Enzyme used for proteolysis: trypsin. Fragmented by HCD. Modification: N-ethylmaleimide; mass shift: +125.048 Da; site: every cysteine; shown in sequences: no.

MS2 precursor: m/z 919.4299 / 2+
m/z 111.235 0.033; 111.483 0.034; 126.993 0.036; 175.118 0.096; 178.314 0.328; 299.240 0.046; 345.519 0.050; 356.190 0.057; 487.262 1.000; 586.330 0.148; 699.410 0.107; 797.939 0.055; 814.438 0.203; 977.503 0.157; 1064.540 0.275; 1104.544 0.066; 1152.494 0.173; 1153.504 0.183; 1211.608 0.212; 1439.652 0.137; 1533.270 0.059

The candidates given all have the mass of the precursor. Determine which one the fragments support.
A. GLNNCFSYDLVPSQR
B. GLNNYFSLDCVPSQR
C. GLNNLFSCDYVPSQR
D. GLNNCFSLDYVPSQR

A, namely GLNNCFSYDLVPSQR. b and y ions with a match: 9 for A, 4 for B, 4 for C and 7 for D.

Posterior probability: 0.99
Annotated peaks:
m/z 487.262: y4
m/z 1064.540: y9
m/z 1211.608: y10
m/z 814.438: y7
m/z 977.503: y8
m/z 586.330: y5
m/z 1439.652: y11
m/z 699.410: y6
m/z 175.118: y1